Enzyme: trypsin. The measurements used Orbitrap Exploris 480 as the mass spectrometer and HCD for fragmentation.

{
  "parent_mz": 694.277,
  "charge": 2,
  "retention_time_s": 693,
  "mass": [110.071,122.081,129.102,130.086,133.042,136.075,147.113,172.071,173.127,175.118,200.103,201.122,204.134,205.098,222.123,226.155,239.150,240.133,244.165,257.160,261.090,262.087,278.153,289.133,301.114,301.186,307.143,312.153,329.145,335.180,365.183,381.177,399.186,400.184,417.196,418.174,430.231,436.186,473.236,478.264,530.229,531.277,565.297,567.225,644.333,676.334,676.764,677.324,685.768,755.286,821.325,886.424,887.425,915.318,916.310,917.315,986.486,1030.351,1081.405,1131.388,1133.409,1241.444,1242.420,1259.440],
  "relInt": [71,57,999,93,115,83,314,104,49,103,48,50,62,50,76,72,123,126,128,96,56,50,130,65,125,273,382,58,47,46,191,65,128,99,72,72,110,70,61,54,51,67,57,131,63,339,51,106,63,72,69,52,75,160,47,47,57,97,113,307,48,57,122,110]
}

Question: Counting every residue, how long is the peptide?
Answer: 11 residues long.

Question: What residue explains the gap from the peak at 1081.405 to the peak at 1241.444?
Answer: With a residue mass of 160.031, cysteine (C) with carbamidomethylation matches the gap of 160.039.

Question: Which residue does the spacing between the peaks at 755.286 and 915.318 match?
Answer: Observed difference: 160.032. Matching residue: cysteine (C) with carbamidomethylation. Residue mass: 160.031.

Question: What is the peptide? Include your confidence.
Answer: KQTDC(+57.02)GMMEC(+57.02)K [almost certain]

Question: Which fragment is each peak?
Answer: {"y1": 147.113, "y2": 307.143, "y3": 436.186, "y4": 567.225, "y6": 755.286, "y7": 915.318, "y8": 1030.351, "y9": 1131.388, "y10": 1259.440, "b2": 257.160, "b4": 473.236, "b7": 821.325, "b9": 1081.405, "b10": 1241.444, "y1-H2O": 129.102, "y1-NH3": 130.086, "y2-H2O": 289.133, "y3-H2O": 418.174, "y10-NH3": 1242.420, "b2-H2O": 239.150, "b2-NH3": 240.133, "precursor-NH3++": 685.768, "imm(C(cam))": 133.042}

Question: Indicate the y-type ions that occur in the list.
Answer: y1, y2, y3, y4, y6, y7, y8, y9 and y10.

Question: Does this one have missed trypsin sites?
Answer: It contains 1, located after K1.

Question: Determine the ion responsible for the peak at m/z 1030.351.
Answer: Peak at m/z 1030.351, assigned y8: the last 8 residues (DCGMMECK), charge 1+.

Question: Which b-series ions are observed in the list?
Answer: b2, b4, b7, b9 and b10.